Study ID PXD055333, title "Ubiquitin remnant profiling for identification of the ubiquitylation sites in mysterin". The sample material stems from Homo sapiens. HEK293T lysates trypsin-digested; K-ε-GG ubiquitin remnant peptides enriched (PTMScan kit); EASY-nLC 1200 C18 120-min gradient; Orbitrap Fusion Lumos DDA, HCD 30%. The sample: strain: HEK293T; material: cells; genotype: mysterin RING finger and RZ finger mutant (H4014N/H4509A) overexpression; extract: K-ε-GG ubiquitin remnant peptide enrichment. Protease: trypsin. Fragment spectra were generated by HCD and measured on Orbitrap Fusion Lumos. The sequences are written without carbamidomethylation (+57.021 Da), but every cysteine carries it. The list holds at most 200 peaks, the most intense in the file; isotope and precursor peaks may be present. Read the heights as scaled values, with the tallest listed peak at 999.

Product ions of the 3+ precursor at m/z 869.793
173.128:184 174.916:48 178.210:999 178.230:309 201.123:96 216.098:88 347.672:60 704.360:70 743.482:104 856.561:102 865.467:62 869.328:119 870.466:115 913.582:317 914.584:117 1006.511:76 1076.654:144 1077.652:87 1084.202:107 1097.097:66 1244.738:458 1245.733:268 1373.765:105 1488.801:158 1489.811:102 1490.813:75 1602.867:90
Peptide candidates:
1. SLSQSFENLLDEPAYGLIQK[GG]IK (very likely)
Formula: C117H187N29O38
Monoisotopic mass: 2606.3592 Da
Bond coverage: 8 of 21
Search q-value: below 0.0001
Measured neutral mass: 2606.357 Da
Stretches of unproven order: S1-L2, S3-L10, P13-A14, I18-K22
Annotation: 173.128 = a(2); 201.123 = b(2); 216.098 = internal SQ; 743.482 = y(5); 856.561 = y(6); 913.582 = y(7); 914.584 = y(7) isotope; 1076.654 = y(8); 1077.652 = y(8) isotope; 1244.738 = y(10); 1245.733 = y(10) isotope; 1373.765 = y(11); 1488.801 = y(12); 1489.811 = y(12) isotope; 1490.813 = y(12) 2nd isotope